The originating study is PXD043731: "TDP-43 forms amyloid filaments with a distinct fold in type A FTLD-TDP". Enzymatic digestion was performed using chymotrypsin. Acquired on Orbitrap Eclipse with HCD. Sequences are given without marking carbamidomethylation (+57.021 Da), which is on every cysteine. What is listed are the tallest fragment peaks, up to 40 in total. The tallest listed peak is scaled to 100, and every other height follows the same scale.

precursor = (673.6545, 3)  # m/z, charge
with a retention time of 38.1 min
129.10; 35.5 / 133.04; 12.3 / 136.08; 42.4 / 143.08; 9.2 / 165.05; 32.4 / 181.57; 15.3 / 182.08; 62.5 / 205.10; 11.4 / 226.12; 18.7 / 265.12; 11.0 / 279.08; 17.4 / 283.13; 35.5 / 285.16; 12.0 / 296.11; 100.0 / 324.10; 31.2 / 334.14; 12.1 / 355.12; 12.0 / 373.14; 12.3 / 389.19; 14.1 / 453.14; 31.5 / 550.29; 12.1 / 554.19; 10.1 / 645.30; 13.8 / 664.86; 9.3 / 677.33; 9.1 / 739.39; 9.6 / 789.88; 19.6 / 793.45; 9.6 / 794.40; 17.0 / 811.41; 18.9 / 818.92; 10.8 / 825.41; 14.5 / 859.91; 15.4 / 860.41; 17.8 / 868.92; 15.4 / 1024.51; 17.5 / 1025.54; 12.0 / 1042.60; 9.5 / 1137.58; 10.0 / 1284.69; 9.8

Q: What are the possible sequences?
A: CYETAEKITRTPQASTY
Chance of being right: 0.99
Lower-ranked matches: none found

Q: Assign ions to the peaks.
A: {"a_1+": 133.04, "immonium Y": 136.08, "y_1+": 182.08, "internal PQ": 226.12, "y_2-H2O+": 265.12, "y_2+": 283.13, "a_2+": 296.11, "b_2+": 324.10, "b_3+": 453.14, "b_4+": 554.19, "b_11++": 677.33, "b_13++": 789.88, "b_14++": 825.41, "b_15-H2O++": 859.91, "b_15-NH3++": 860.41, "b_15++": 868.92, "y_9+": 1024.51, "y_10+": 1137.58}